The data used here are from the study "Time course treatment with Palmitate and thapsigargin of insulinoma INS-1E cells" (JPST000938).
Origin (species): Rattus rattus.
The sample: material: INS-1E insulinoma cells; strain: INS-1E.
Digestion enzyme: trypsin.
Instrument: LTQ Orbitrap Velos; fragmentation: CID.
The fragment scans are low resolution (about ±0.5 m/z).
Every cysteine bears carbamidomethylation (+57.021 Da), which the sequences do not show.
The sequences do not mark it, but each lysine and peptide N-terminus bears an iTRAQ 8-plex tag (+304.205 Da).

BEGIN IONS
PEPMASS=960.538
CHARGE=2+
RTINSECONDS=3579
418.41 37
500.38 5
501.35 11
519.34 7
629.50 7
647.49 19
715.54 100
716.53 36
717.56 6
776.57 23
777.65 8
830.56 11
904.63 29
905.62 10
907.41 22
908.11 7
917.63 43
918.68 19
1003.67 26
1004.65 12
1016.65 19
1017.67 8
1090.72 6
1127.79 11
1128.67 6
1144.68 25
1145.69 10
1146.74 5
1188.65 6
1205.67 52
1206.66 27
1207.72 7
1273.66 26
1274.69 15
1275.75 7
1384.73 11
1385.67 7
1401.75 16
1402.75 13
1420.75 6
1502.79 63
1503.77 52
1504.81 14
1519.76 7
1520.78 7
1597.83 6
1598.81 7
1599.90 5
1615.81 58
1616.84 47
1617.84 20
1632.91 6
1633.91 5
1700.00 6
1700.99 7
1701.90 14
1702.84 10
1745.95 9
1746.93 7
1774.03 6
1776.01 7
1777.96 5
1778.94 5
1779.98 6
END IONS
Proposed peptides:
* LTQEQVSDSQVLIR, 99%
Chemical formula: C75[13C]7H142N23[15N]O28
Intensity explained: 71%
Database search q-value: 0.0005
From protein: ER membrane protein complex subunit 3 (Emc3, Q5U2V8)
Neutral mass: 1919.061 Da
Order not fixed by the main ion series: S9-Q10
Marked peaks: 715.54 = y6, 1502.79 = y13, 1205.67 = b8, 1503.77 = y13 M+1, 917.63 = y8, 418.41 = b1, 716.53 = y6 M+1, 904.63 = b5, 1206.66 = b8 M+1, 1273.66 = y11, 1003.67 = b6, 1144.68 = y10, 776.57 = b4, 1016.65 = y9, 918.68 = y8 M+1, 647.49 = b3, 1401.75 = y12, 1004.65 = b6 M+1, 501.35 = b2-H2O, 1384.73 = y12-NH3, 830.56 = y7, 905.62 = b5 M+1, 1145.69 = y10 M+1, 1745.95 = b13, 777.65 = b4 M+1, 1017.67 = y9 M+1, 1519.76 = b11, 1385.67 = y12-NH3 M+1, 629.50 = b3-H2O, 519.34 = b2, 1520.78 = b11 M+1, 1746.93 = b13 M+1, 1632.91 = b12, 1090.72 = b7, 1188.65 = b8-NH3, 1420.75 = b10, 500.38 = y4, 1633.91 = b12 M+1